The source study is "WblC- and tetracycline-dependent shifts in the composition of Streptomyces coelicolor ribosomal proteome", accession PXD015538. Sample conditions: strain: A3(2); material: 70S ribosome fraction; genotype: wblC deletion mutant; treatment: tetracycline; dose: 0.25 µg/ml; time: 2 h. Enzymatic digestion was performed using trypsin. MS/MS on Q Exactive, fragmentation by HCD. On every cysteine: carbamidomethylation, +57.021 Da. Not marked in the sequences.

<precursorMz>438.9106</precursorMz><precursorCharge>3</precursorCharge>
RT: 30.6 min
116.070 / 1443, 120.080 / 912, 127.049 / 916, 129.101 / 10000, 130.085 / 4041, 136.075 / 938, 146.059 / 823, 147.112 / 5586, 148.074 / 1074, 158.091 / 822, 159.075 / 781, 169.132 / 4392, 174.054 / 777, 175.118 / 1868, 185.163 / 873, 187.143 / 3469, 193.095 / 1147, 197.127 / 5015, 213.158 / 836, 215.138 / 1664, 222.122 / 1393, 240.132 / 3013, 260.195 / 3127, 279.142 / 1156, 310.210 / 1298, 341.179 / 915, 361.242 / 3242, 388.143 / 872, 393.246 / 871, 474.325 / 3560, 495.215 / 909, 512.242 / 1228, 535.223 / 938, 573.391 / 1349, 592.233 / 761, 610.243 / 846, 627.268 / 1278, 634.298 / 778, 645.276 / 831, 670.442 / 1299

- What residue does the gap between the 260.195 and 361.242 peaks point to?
  Gap: 101.047 | Match: threonine (T) | Residue mass: 101.048

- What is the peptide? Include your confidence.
  1. EKTGNDPVITLK (prob. 99%)

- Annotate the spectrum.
  129.101: y1-H2O, 147.112: y1, 130.085: y1-NH3, 474.325: y4, 361.242: y3, 260.195: y2, 240.132: b2-H2O, 573.391: y5, 670.442: y6, 310.210: int PVI, 627.268: b6-H2O, 512.242: b5-H2O, 341.179: b3-H2O, 388.143: int TGND, 645.276: b6

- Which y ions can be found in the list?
  y1, y2, y3, y4, y5 and y6.

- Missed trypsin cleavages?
  After K2; 1 in total.